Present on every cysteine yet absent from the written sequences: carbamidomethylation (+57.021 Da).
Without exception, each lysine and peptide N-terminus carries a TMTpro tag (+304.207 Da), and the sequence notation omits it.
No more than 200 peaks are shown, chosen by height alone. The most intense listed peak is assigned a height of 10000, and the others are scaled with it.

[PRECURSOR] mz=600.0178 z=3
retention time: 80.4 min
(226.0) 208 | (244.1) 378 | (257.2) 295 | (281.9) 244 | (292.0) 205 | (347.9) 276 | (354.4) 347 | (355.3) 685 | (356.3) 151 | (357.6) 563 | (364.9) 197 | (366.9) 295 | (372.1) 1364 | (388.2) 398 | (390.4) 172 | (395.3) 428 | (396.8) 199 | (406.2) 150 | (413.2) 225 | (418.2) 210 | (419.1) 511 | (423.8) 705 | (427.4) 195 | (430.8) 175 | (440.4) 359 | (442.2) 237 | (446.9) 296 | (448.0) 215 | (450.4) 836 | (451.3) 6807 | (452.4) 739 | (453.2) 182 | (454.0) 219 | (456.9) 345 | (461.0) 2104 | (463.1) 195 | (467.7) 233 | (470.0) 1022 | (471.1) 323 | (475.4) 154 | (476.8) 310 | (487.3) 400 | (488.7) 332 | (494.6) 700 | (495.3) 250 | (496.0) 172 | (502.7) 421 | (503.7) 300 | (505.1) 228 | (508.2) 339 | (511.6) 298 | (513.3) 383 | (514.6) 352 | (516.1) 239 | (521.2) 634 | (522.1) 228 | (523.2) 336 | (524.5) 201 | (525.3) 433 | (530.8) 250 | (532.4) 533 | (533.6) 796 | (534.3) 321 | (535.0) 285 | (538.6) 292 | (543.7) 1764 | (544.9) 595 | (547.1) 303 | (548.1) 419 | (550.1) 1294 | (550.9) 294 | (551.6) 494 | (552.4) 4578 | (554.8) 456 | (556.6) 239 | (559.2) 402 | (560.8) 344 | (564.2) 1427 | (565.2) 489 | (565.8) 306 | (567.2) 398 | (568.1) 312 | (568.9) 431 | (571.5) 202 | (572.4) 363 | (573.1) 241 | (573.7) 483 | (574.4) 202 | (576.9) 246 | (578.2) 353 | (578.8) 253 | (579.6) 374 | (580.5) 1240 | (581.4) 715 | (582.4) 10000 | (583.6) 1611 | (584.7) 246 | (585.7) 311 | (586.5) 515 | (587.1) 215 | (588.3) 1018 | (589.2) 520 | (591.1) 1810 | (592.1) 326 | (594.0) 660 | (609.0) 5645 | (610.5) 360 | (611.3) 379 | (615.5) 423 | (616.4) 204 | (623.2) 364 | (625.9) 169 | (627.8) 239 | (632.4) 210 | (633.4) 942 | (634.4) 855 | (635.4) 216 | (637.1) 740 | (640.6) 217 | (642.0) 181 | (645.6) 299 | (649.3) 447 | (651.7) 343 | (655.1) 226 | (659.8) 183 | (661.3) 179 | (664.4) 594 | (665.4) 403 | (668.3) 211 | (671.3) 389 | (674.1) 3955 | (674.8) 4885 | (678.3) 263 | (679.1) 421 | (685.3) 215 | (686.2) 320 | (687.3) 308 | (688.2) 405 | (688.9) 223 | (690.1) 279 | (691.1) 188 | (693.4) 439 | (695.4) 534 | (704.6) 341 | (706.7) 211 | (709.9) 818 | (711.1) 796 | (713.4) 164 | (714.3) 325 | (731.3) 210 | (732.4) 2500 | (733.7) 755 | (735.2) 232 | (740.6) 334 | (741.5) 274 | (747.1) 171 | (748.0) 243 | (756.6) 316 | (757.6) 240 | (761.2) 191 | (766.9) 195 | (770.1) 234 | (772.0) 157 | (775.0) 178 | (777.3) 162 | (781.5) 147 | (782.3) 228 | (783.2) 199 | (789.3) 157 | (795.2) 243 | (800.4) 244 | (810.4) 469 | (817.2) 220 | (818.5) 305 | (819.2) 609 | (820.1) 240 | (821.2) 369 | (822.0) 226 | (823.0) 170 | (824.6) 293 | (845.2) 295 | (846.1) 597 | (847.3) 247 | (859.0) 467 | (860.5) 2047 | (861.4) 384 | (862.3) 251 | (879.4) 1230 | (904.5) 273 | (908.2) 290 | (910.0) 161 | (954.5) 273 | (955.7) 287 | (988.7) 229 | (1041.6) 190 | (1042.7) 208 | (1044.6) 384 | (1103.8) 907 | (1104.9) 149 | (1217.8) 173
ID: NLTVQQDIMK
Chance of being right: 99%
Modified residues: only the fixed ones; Elemental formula: C66[13C]14H138N16[15N]4O23S; Mass error: +0.0 ppm; Explained intensity: 38%; Backbone bonds with an ion: 8 of 9; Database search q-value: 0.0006; Protein: Hydroxyacylglutathione hydrolase, mitochondrial (Hagh, Q99KB8); Protein's organism: Mus musculus
Ion assignments: {"451.3": "y1", "452.4": "y1 isotope", "461.0": "y5-H2O++", "470.0": "y5++", "532.4": "b2", "552.4": "b7++", "564.2": "y2-H2O", "565.2": "y2-H2O isotope", "582.4": "y2", "609.0": "b8++", "633.4": "b3", "674.8": "b9++", "695.4": "y3", "732.4": "b4", "810.4": "y4", "860.5": "b5", "861.4": "b5 isotope"}

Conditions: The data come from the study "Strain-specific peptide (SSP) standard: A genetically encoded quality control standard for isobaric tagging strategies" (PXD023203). Sample organism: Mus musculus. A TMTpro 16-plex reference sample built from liver proteomes of eight genetically divergent mouse strains serves as a standard to measure reporter-ion interference, using peptides carrying strain-specific missense variants. The same mixed standard was injected in triplicate with three acquisition methods (high-resolution MS2, SPS-MS3, real-time-search MS3), each with and without FAIMS ion mobility. The protease used was trypsin. Tandem mass spectra were obtained on Orbitrap Eclipse by means of CID fragmentation. Expect fragment mass errors of up to 0.5 m/z.